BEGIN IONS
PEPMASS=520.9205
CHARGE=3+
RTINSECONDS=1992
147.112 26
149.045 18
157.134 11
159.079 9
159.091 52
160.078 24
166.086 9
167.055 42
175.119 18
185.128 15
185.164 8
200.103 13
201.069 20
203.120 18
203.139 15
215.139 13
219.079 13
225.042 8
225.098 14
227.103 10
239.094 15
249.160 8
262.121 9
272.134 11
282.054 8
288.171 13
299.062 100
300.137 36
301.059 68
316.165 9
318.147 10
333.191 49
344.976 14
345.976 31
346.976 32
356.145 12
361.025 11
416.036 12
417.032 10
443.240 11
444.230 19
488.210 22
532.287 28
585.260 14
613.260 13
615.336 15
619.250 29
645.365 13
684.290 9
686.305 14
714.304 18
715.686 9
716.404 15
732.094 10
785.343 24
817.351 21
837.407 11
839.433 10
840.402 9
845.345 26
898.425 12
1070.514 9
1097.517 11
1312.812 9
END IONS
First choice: MTDRDPEALAQWK
Match confidence: secure, 99%
Mods: none | Formula: C67H105N19O22S | Error: -0.4 ppm | Intensity explained: 25% | Bonds covered: 6 of 12 | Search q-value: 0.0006 | From protein: arginine--tRNA ligase (MMYC01_201826, A0A175WFY8) | Position in protein: 283-295 | Measured neutral mass: 1559.740 Da
Marked peaks: {"y1": 147.112, "imm W": 159.091, "y2-NH3": 316.165, "y2": 333.191, "y3-H2O": 443.240, "internal TDRD": 488.210, "y4": 532.287, "b5": 619.250, "y5": 645.365, "y6": 716.404, "a7": 817.351, "b7": 845.345}

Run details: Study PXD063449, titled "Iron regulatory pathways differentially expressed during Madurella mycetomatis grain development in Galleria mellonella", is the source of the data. Species: Madurella mycetomatis. The sample: strain: MM55; material: mycelia; treatment: iron limitation; time: 7 days; medium: iron-deplete yeast nitrogen base with glucose and glutamine, pH 6.5; extract: SDS lysate, FASP tryptic digest. enzyme=trypsin. Acquired on Q Exactive with HCD.